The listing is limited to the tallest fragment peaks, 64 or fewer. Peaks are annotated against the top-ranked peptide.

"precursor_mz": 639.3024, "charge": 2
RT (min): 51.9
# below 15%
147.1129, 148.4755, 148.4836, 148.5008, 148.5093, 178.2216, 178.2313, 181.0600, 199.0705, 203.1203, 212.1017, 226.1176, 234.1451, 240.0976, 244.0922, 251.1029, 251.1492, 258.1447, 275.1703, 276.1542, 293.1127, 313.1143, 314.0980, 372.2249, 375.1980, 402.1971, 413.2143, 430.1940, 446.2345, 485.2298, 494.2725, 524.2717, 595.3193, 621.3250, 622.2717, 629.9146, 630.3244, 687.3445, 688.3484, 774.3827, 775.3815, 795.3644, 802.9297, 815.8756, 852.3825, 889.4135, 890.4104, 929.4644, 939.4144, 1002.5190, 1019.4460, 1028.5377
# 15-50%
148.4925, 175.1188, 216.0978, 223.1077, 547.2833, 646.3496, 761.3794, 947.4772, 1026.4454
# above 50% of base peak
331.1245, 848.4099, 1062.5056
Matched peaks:
175.1188: y1 +R
375.1980: y3 +AE
446.2345: y4 +A
547.2833: y5 +T
646.3496: y6 +V
761.3794: y7 +D
848.4099: y8 +S
947.4772: y9 +V
1062.5056: y10 +D
216.0978: b2 +SQ
331.1245: b3 +D
430.1940: b4 +V
929.4644: y9-H2O
199.0705: b2-NH3
313.1143: b3-H2O
314.0980: b3-NH3
402.1971: a4
244.0922: int(QD)
Proposed peptide: SQDVSDVTAAER
Estimated probability: 0.99
PTMs: none; Backbone bonds with an ion: 9 of 11; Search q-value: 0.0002; Protein's organism: Mus musculus; Precursor neutral mass: 1276.590 Da; Order not shown by the fragments: S1-Q2, A10-E11

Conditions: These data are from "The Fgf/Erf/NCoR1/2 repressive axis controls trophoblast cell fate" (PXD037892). Taxonomy: Mus musculus. Conditions of this sample: strain: TSGFP trophoblast stem cell line; material: trophoblast stem cells; genotype: Tbl1x-3xFlag overexpression; treatment: PD0325901; dose: 3 µM; extract: anti-FLAG co-immunoprecipitation of nuclear extract, on-bead digest; method: Orbitrap Fusion Lumos. Proteolysis: trypsin. Peptide fragmentation: HCD.